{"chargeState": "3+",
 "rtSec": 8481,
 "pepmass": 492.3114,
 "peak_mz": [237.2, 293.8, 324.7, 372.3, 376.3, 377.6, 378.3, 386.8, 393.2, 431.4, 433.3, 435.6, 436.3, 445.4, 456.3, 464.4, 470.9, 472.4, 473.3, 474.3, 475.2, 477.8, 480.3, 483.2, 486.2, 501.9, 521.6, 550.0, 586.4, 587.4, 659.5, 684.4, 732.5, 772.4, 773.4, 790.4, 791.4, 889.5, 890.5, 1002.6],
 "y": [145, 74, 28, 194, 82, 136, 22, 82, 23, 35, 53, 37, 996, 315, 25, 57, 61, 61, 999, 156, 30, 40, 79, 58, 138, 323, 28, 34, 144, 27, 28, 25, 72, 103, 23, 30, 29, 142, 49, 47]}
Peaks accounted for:
m/z 237.2: y2^2+
m/z 293.8: y3^2+
m/z 376.3: y1
m/z 386.8: y5^2+ or b6-18^2+
m/z 436.3: b7-18^2+
m/z 445.4: b7^2+
m/z 456.3: y2-17
m/z 473.3: y2
m/z 474.3: y2 13C
m/z 501.9: b8^2+
m/z 586.4: y3
m/z 587.4: y3 13C
m/z 772.4: y5 or b6-18
m/z 790.4: b6
m/z 889.5: b7
m/z 890.5: b7 13C
m/z 1002.6: b8
Top candidate: [TMT6plex]-GTTITSVLPK[TMT6plex] (prob. 85%); [TMT6plex]-IENVTTVLK[TMT6plex] (prob. 10%)
More than one peptide fits the precursor and some of the fragments.
Molecular formula: C61[13C]8H121N13[15N]2O19
Mass error: -3.3 ppm
Backbone bonds with an ion: 4 of 9
Order not shown by the fragments: G1-S6

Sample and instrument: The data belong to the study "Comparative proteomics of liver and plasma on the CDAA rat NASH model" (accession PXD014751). The specimen is from Rattus norvegicus. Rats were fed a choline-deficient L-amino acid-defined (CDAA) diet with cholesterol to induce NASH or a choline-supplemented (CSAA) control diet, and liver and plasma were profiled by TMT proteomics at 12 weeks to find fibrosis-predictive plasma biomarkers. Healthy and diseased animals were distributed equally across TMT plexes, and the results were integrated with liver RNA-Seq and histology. Conditions of this sample: strain: Han Wistar (RjHan:WI); time: 12 weeks on diet; diet: CDAA and CSAA animals mixed in one TMT plex. Cleaved with trypsin. MS instrument: Orbitrap Fusion Lumos | fragmentation: CID. Expect fragment mass errors of up to 0.5 m/z.